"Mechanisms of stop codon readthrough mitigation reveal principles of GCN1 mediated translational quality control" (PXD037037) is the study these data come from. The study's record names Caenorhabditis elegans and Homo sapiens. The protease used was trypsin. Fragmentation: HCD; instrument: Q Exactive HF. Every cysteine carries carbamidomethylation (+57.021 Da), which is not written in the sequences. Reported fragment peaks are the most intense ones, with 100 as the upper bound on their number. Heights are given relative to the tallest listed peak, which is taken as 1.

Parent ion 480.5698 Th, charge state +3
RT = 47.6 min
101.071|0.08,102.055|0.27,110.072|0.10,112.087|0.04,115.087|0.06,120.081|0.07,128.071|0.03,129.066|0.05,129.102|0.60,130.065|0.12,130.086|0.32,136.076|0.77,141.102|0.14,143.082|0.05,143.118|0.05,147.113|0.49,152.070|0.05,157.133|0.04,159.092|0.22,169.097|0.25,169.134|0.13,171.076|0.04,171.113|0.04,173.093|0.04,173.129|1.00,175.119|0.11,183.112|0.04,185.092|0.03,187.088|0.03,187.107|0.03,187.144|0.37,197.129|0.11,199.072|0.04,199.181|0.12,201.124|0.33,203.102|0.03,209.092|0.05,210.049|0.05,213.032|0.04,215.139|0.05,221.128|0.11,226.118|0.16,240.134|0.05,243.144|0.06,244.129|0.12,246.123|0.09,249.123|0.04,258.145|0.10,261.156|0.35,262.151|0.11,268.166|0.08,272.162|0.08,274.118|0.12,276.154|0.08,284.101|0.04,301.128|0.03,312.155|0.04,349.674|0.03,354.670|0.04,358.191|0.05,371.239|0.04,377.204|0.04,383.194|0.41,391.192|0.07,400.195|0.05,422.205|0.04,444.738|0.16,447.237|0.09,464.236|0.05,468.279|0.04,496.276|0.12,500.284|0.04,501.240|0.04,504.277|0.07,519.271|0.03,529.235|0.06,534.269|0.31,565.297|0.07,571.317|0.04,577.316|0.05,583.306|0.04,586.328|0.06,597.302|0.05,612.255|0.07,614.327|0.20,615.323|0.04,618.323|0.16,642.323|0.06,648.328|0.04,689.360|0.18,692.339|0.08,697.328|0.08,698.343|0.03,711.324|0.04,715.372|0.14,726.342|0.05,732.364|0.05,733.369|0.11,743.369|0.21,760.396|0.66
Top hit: TLRENEYSWNK
Match confidence: 99%
Mods: none
Matched intensity: 41%
From protein: Serine carboxypeptidase ctsa-1.1 (ctsa-1.1, P52717)
Protein positions: 93-103
Residues the ladder does not order: T1-L2
What each peak is:
102.055: imm. E
112.087: imm. R-NH3
129.102: y1-H2O
130.086: y1-NH3
136.076: imm. Y
147.113: y1
159.092: imm. W
187.144: a2
197.129: b2-H2O
215.139: b2
243.144: y2-H2O
244.129: y2-NH3
261.156: y2
371.239: b3
400.195: internal REN
447.237: y3
500.284: b4
529.235: internal RENE
534.269: y4
586.328: a5
597.302: b5-NH3
614.327: b5
697.328: y5
715.372: a6
726.342: b6-NH3
743.369: b6